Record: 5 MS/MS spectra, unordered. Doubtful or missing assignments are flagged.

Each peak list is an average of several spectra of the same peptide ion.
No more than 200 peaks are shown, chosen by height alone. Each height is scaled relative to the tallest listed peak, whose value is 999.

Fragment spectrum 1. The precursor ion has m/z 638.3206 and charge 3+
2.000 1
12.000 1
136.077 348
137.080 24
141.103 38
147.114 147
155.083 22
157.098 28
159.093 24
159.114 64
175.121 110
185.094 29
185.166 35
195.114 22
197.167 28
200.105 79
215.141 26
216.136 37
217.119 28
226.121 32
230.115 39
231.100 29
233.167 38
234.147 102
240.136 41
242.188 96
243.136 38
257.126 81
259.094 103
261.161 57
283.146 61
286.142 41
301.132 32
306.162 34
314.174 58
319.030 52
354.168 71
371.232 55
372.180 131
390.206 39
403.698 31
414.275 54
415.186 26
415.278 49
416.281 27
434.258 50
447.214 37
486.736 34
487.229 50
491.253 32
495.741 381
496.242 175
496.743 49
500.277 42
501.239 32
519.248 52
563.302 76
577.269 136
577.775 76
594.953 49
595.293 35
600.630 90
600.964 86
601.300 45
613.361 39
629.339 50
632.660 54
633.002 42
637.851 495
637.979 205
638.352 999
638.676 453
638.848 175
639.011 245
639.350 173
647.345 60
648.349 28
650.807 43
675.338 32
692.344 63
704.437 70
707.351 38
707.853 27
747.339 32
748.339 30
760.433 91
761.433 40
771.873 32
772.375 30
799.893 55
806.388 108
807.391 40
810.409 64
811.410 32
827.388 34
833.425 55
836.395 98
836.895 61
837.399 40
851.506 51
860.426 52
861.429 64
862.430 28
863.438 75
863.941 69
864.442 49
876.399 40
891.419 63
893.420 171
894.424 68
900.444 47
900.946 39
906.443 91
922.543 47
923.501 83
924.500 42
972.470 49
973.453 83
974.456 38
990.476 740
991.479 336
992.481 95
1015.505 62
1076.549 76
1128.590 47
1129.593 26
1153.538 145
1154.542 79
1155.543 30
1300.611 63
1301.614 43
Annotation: 136.077 imm(Y), 137.080 imm(Y) isotope, 157.098 PS-CO internal, 175.121 y1, 185.094 PS internal, 215.141 EL-CO internal, 231.100 EE-CO internal, 233.167 LF-CO internal, 242.188 b2, 243.136 EL internal, 259.094 EE internal, 261.161 LF internal, 306.162 y2, 354.168 EEL-H2O internal, 371.232 b3, 372.180 EEL internal, 390.206 ELF internal, 403.698 y6(2+), 434.258 y3, 447.214 y7(2+), 486.736 y8-H2O(2+), 487.229 y8-NH3(2+), 495.741 y8(2+), 496.242 y8(2+) isotope, 496.743 y8(2+) 2nd isotope, 500.277 b4, 501.239 NEEK internal, 519.248 EELF internal, 563.302 y4, 577.269 y9(2+), 577.775 y9(2+) isotope, 600.630 y14(3+), 600.964 y14(3+) isotope, 601.300 y14(3+) 2nd isotope, 613.361 b5, 650.807 y10(2+), 692.344 y5, 707.351 y11(2+), 707.853 y11(2+) isotope, 760.433 b6, 761.433 b6 isotope, 771.873 y12(2+), 772.375 y12(2+) isotope, 806.388 y6, 807.391 y6 isotope, 827.388 y13-H2O(2+), 836.395 y13(2+), 836.895 y13(2+) isotope, 837.399 y13(2+) 2nd isotope, 876.399 y7-NH3, 893.420 y7, 894.424 y7 isotope, 900.444 y14(2+), 900.946 y14(2+) isotope, 923.501 b7, 924.500 b7 isotope, 972.470 y8-H2O, 973.453 y8-NH3, 974.456 y8-NH3 isotope, 990.476 y8, 991.479 y8 isotope, 992.481 y8 2nd isotope, 1153.538 y9, 1154.542 y9 isotope, 1155.543 y9 2nd isotope, 1300.611 y10, 1301.614 y10 isotope
Putative IDs:
* IKEELFYPSNEEKMR - 99%
PTMs: none
Explained intensity: 51%
Residues the ladder does not order: none

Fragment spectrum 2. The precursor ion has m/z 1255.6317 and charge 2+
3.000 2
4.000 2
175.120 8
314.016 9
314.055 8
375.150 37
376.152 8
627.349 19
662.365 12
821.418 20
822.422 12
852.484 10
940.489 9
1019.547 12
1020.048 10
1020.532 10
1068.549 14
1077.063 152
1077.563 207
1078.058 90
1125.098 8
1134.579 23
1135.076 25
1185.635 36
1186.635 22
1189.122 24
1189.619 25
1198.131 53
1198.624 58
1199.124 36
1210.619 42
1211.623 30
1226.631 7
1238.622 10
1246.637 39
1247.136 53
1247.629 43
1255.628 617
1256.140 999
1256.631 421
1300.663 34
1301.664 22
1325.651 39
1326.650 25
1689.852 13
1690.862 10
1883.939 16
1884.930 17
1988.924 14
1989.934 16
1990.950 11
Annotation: 627.349 b5, 821.418 y7, 822.422 y7 isotope, 1020.532 y17(2+), 1068.549 y18-NH3(2+), 1077.063 y18(2+), 1077.563 y18(2+) isotope, 1078.058 y18(2+) 2nd isotope, 1134.579 y19(2+), 1135.076 y19(2+) isotope, 1185.635 b10, 1186.635 b10 isotope, 1189.122 b20(2+), 1189.619 b20(2+) isotope, 1210.619 y10, 1211.623 y10 isotope, 1246.637 prec-H2O(2+), 1247.136 prec-H2O(2+) isotope, 1247.629 prec-H2O(2+) 2nd isotope, 1255.628 prec(2+), 1256.140 prec(2+) isotope, 1256.631 prec(2+) 2nd isotope, 1300.663 b11, 1301.664 b11 isotope, 1325.651 y11, 1326.650 y11 isotope, 1689.852 b14, 1690.862 b14 isotope, 1883.939 y16, 1884.930 y16 isotope
Putative IDs:
* IEDLRPFKADDFIEALFARED - 90%
PTMs: none
Explained intensity: 90%
Residues the ladder does not order: I1-E2, P6-D10, F12-E14, A15-E20

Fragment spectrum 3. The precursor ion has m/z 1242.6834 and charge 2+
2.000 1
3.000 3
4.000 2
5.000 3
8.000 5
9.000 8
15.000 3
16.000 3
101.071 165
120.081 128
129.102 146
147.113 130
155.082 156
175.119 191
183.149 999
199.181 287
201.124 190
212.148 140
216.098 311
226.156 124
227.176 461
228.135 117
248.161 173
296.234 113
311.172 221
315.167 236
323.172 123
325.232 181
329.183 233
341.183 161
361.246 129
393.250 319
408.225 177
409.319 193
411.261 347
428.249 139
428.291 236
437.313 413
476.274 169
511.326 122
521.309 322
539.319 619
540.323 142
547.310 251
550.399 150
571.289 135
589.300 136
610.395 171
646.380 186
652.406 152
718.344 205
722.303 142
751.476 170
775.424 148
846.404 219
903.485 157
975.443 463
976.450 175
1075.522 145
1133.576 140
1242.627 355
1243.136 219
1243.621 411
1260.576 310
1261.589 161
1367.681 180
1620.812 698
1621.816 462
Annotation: 101.071 imm(Q), 120.081 imm(F), 129.102 y1-H2O, 147.113 y1, 199.181 a2, 227.176 b2, 248.161 y2, 296.234 a3, 311.172 LSQ-H2O internal, 315.167 SQV internal, 329.183 LSQ internal, 341.183 PGVS internal, 361.246 y3, 409.319 a4, 411.261 PLLS internal, 428.249 LSQV internal, 437.313 b4, 476.274 y4, 539.319 PLLSQ internal, 540.323 PLLSQ internal isotope, 547.310 y5, 550.399 b5, 589.300 PGVSFT internal, 646.380 y6, 775.424 y7, 903.485 y8, 1133.576 y10, 1367.681 y12, 1620.812 y15, 1621.816 y15 isotope
Putative IDs:
* ILPLLSQVPGVSFTEQEVADLTK - 99%
PTMs: none
Explained intensity: 50%
Residues the ladder does not order: P3-L4, S6-V8, P9-V11, S12-F13, T14-E15

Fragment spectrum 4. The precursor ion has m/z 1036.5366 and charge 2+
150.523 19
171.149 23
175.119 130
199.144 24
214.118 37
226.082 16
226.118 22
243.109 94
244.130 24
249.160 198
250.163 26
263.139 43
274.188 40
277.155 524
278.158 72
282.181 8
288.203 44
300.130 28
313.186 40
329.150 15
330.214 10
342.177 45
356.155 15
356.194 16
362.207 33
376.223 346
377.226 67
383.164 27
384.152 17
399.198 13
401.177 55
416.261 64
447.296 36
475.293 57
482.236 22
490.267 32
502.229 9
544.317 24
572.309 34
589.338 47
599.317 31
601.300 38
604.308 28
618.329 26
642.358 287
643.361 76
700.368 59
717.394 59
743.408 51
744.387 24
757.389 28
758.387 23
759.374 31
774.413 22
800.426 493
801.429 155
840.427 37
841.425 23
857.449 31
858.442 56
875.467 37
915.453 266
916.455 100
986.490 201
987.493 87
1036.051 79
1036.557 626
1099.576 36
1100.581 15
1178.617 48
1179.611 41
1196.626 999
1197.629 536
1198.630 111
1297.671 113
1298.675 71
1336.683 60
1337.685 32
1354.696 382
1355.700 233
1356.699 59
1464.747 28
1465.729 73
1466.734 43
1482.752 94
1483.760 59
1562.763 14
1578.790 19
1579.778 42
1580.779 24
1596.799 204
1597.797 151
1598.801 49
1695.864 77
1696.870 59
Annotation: 171.149 VV-CO internal, 175.119 y1, 199.144 VV internal, 249.160 a2, 250.163 a2 isotope, 263.139 YV internal, 277.155 b2, 278.158 b2 isotope, 282.181 PLA internal, 288.203 y2, 362.207 YVV internal, 376.223 b3, 377.226 b3 isotope, 416.261 y3, 447.296 a4, 475.293 b4, 572.309 b5-H2O, 642.358 y5, 643.361 y5 isotope, 700.368 b6-H2O, 743.408 y6, 757.389 b7-H2O, 758.387 b7-H2O isotope, 800.426 y7, 801.429 y7 isotope, 858.442 b8-H2O, 915.453 y8, 916.455 y8 isotope, 986.490 y9, 987.493 y9 isotope, 1099.576 y10, 1100.581 y10 isotope, 1178.617 y11-H2O, 1179.611 y11-H2O isotope, 1196.626 y11, 1197.629 y11 isotope, 1198.630 y11 2nd isotope, 1297.671 y12, 1298.675 y12 isotope, 1336.683 y13-H2O, 1337.685 y13-H2O isotope, 1354.696 y13, 1355.700 y13 isotope, 1356.699 y13 2nd isotope, 1464.747 y14-H2O, 1465.729 y14-NH3, 1466.734 y14-NH3 isotope, 1482.752 y14, 1483.760 y14 isotope, 1579.778 y15-H2O, 1580.779 y15-H2O isotope
Putative IDs:
* IYVVN(+0.98)QGTPLAN(+0.98)GTPEQIR - 99%
PTMs: deamidation on N5 and deamidation on N12
Explained intensity: 74%
Residues the ladder does not order: I1-Y2, P15-E16

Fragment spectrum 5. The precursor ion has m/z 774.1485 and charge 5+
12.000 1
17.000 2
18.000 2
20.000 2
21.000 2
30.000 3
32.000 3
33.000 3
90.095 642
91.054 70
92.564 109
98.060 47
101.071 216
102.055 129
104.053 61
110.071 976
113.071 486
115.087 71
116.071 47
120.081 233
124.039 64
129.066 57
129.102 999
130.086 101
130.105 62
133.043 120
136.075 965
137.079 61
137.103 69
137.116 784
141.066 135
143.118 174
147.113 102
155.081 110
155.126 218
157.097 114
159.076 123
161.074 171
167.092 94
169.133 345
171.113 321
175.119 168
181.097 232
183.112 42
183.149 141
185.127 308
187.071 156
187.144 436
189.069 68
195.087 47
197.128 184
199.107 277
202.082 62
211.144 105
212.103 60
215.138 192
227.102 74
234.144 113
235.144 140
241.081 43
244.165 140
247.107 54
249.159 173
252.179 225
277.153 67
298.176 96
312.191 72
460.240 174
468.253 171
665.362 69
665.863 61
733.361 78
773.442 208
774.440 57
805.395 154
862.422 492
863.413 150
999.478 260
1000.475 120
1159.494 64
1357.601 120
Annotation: 101.071 imm(Q), 102.055 imm(E), 104.053 imm(M), 110.071 imm(H), 133.043 imm(C(cam)), 175.119 y1, 183.149 a2, 211.144 b2, 312.191 b3, 805.395 y7, 862.422 y8, 863.413 y8 isotope, 999.478 y9, 1000.475 y9 isotope, 1159.494 y10, 1357.601 y12
Putative IDs:
* IPTLEEC(+57.02)DVCHGSGAKPGTQPQTCPTC(+57.02)HGSGQVQMR - 60%

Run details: The sample material stems from Escherichia coli. Fragmentation = HCD.